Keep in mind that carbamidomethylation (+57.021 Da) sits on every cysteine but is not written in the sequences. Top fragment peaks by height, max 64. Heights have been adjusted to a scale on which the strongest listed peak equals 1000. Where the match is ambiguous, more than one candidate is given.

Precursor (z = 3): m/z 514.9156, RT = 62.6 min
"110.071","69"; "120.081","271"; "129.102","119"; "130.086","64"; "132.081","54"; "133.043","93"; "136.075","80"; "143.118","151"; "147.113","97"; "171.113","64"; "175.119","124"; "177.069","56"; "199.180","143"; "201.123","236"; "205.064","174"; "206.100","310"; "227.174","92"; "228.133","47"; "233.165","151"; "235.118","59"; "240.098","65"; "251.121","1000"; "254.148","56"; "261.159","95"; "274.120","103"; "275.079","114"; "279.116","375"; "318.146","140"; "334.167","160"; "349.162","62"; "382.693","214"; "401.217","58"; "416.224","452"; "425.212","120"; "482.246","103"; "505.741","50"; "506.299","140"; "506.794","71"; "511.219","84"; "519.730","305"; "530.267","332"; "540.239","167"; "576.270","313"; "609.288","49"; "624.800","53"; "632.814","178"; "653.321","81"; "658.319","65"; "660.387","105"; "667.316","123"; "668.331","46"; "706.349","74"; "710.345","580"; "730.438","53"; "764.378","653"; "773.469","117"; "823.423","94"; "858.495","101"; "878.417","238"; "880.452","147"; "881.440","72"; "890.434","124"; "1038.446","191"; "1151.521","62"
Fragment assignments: 175.12 is y(1)+ +R; 416.22 is y(4)+ +PSG; 530.27 is y(5)+ +N; 334.17 is y(6)++ +H; 764.38 is y(7)+ +P; 382.69 is y(7)++; 878.42 is y(8)+ +N; 1038.45 is y(9)+ +C; 519.73 is y(9)++; 576.27 is y(10)++ +L; 632.81 is y(11)++ +I; 706.35 is y(12)++ +F; 279.12 is b(2)+ +MF; 511.22 is y(9)-NH3++; 251.12 is a(2)+; 199.18 is int(IL-CO); 227.17 is int(IL); 233.17 is int(FI-CO); 235.12 is int(PH); 261.16 is int(FI); 274.12 is int(LC); 275.08 is int(CN); 349.16 is int(NPH); 110.07 is Imm-H; 120.08 is Imm-F; 133.04 is Imm-C(cam)
Sequence: MFILCNPHNPSGR
How sure: secure, 99%
Close rivals: none found
Modifications: only the fixed ones
Error: +1.2 ppm
Bonds covered: 10 of 12
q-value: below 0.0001
Source protein: cysteine-S-conjugate beta-lyase (BATR1942_13565, A0ABN3ZDB3)
Location: 163-175
Precursor neutral mass: 1541.725 Da

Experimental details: This one is from Bacillus atrophaeus ATCC 9372. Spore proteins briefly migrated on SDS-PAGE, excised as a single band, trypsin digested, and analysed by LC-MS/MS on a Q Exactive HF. Experimental condition: strain: ATCC 9372; material: spores; extract: SDS-PAGE single band, trypsin digest. The proteins were cleaved with trypsin. Acquired on Q Exactive HF.